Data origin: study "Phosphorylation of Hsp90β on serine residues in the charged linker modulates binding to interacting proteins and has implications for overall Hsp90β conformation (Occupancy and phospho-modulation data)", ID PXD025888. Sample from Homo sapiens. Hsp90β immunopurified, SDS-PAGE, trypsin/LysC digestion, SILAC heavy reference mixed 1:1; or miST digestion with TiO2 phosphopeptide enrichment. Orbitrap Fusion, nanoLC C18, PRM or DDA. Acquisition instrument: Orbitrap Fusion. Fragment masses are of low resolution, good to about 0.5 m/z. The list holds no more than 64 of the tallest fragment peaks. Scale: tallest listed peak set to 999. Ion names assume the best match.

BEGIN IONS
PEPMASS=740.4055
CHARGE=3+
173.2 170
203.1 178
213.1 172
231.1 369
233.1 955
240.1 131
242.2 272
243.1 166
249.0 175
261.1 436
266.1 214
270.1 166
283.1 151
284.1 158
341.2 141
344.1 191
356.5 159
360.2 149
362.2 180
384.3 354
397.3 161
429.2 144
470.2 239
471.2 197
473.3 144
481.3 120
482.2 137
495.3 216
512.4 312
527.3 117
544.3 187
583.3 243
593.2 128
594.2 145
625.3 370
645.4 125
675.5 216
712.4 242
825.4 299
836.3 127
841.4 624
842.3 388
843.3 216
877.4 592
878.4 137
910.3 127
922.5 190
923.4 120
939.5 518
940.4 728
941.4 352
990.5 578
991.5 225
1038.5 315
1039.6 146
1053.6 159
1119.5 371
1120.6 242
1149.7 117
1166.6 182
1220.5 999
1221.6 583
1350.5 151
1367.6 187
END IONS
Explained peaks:
| m/z | ion |
|---|---|
| 283.1 | y2 +QK[+8.0142] |
| 384.3 | y3 +T |
| 512.4 | y4 +Q |
| 625.3 | y5 +I |
| 825.4 | y7 +SL |
| 939.5 | y8 +N |
| 1038.5 | y9 +V |
| 1166.6 | y10 +Q |
| 270.1 | b3 +PTA |
| 341.2 | b4 +A |
| 470.2 | b5 +E |
| 583.3 | b6 +L |
| 712.4 | b7 +E |
| 841.4 | b8 +E |
| 940.4 | b9 +V |
| 1053.6 | b10 +L |
| 527.3 | b10(2+) |
| 495.3 | y4-17 |
| 1149.7 | y10-17 |
| 242.2 | a3 |
| 922.5 | y8-17 or b9-18 |
| 842.3 | b8 iso1 |
| 941.4 | b9 iso1 |
| 1039.6 | y9 iso1 |
Call: PTAAELEEVLQVNSLIQTQK[+8.0142]
How sure: very high
Other candidates: nothing close
Modified residues: a heavy SILAC label on K20
Elemental formula: C90[13C]6H163N23[15N]2O34
Monoisotopic mass: 2218.1936 Da
Precursor error: +0.5 ppm
Source protein: Extended synaptotagmin-1 (ESYT1, Q9BSJ8)
Protein's organism: Homo sapiens
Neutral mass: 2218.195 Da